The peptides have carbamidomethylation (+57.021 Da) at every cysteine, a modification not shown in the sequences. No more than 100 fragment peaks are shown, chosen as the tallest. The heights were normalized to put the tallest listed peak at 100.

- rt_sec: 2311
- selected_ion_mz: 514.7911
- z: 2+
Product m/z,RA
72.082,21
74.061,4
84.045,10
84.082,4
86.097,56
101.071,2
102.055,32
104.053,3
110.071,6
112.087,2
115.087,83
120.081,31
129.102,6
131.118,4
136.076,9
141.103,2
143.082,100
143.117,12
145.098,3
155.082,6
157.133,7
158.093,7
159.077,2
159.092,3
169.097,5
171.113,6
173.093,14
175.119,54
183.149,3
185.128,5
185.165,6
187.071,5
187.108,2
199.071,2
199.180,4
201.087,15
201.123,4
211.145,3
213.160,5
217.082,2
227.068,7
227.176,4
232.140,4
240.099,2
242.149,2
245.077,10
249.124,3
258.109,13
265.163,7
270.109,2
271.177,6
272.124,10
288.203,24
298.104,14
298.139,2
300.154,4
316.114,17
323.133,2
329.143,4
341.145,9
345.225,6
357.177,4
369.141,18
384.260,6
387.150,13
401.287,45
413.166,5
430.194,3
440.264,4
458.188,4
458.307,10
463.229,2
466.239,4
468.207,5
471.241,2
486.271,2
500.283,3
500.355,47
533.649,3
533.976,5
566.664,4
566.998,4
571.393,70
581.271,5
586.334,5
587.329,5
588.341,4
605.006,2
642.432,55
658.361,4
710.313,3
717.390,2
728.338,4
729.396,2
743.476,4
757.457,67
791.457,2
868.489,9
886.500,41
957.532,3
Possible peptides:
* AAEDAAVLLR: almost certain
Calculated mass: 1027.5662 Da; Mass error: +1.4 ppm; Source protein: Spermatogenesis-associated protein 20-like TRX domain-containing protein (FRAAL6208, Q0RCJ3); Location: 449-458; Organism: Frankia alni; Measured neutral mass: 1027.568 Da; Residues whose order the peaks leave open: none
Fragment matches:
- V immonium, 72.082
- E-H2O immonium, 84.045
- L/I immonium, 86.097
- E immonium, 102.055
- R-NH3 immonium, 112.087
- a2, 115.087
- b2, 143.082
- int AV-CO, 143.117
- y1-NH3, 158.093
- int DA-CO, 159.077
- int AV, 171.113
- int AE-CO, 173.093
- y1, 175.119
- int VL-CO, 185.165
- int DA, 187.071
- int LL-CO, 199.180
- int AE, 201.087
- int VL, 213.160
- int ED-CO, 217.082
- int ED-H2O, 227.068
- int LL, 227.176
- int AAV, 242.149
- int ED, 245.077
- int DAA, 258.109
- y2-NH3, 271.177
- b3, 272.124
- y2, 288.203
- int AED-H2O, 298.104
- int AED, 316.114
- int DAAV, 357.177
- b4-H2O, 369.141
- y3-NH3, 384.260
- b4, 387.150
- y3, 401.287
- a5, 430.194
- b5, 458.188
- y4, 500.355
- y5, 571.393
- y6, 642.432
- y7, 757.457
- y8-H2O, 868.489
- y8, 886.500
- y9, 957.532

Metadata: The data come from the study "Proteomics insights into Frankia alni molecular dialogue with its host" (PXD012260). Sampled organism(s): Frankia alni ACN14a. Digestion was done with trypsin. Which instrument? Q Exactive.